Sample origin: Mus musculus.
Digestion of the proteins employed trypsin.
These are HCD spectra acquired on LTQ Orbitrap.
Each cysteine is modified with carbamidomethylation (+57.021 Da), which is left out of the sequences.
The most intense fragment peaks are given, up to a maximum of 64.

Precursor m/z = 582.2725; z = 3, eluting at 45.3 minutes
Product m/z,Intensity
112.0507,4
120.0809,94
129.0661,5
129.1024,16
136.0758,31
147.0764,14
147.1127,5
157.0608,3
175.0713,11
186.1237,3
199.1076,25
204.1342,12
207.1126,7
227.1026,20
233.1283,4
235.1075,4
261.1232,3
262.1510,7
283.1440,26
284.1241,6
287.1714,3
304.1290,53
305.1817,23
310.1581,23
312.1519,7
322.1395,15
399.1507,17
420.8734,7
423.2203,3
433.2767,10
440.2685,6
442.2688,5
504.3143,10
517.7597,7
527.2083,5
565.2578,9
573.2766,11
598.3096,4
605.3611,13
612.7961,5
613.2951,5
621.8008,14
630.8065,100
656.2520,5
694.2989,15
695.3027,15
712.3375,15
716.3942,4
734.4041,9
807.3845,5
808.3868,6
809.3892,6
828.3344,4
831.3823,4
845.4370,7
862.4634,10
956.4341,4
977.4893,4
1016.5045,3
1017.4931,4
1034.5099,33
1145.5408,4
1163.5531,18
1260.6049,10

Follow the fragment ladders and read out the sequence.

The precursor ion (m/z 582.2725, charge 3+) has a neutral mass of 1743.796 Da.

y-ion ladder, read starting at the C-terminus, from H2O plus a proton (19.018):
y1 147.1127: +128.0949 = K
y2 204.1342: +57.0215 = G
y3 305.1817: +101.0475 = T
y4 433.2767: +128.0950 = K
y5 504.3143: +71.0376 = A
y6 605.3611: +101.0468 = T
y7 734.4041: +129.0430 = E
y8 862.4634: +128.0593 = Q
y9 977.4893: +115.0259 = D
y10 1034.5099: +57.0206 = G
y11 1163.5531: +129.0432 = E
y12 1260.6049: +97.0518 = P
From the final y ion to the full peptide (MH+): 484.20 = a gap (residues unknown)

b series read N-terminus first; origin at a proton (1.007):
b2 175.0713: +174.0640 = a mass that would fit S + S
b3 322.1395: +147.0682 = F

b 322.1395 plus y 1260.6049 differs from the neutral mass plus two protons by 163.07 = Y

These singly charged ions give only part of the sequence: (174.0640 Da)FYPEGDQETAKTGK.

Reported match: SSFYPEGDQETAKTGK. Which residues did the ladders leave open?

- SS: calculated 174.064, observed 174.0640
Calculated mass 1743.795 Da; observed 1743.796 Da.

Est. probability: 99%
Annotated peaks:
y1	147.1127
y2	204.1342
y3	305.1817
y4	433.2767
y5	504.3143
y6	605.3611
y7	734.4041
y8	862.4634
y9	977.4893
y10	1034.5099
y10 2+	517.7597
y11	1163.5531
y12	1260.6049
y12 2+	630.8065
y13 2+	712.3375
b2	175.0713
b3	322.1395
y1-H2O	129.1024
y2-H2O	186.1237
y3-H2O	287.1714
y7-H2O	716.3942
y8-NH3	845.4370
y8-NH3 2+	423.2203
y10-H2O	1016.5045
y10-NH3	1017.4931
y11-H2O	1145.5408
y11-H2O 2+	573.2766
y12-H2O 2+	621.8008
b2-H2O	157.0608
b3-H2O	304.1290
a2	147.0764
internal-PE-CO	199.1076
internal-SF-CO	207.1126
internal-PE	227.1026
internal-YP-CO	233.1283
internal-SF	235.1075
internal-YP	261.1232
internal-PEG	284.1241
internal-PEGD	399.1507
internal-PEGDQ	527.2083
internal-PEGDQE	656.2520
imm F	120.0809
imm Y	136.0758